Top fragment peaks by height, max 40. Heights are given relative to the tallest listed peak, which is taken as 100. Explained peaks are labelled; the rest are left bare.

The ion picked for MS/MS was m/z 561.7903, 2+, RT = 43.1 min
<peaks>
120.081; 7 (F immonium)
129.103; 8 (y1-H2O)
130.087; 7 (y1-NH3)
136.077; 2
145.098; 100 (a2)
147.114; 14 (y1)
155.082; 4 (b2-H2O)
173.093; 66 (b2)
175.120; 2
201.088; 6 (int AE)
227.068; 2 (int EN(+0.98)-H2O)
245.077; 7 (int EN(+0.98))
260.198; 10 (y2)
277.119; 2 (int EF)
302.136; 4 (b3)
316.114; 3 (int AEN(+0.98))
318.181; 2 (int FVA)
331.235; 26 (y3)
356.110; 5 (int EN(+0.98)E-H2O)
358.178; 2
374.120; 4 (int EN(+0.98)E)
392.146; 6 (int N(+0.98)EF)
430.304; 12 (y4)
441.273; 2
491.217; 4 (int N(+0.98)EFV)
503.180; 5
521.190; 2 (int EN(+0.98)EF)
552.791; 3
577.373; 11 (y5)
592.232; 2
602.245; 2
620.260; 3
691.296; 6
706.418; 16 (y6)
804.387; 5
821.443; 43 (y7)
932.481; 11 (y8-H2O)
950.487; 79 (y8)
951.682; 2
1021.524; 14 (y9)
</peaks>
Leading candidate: TAEN(+0.98)EFVALK
Estimated confidence: 99%
Mass error: +5.0 ppm | Explained intensity: 93%

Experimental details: Species sampled: Homo sapiens. Fragmentation: HCD.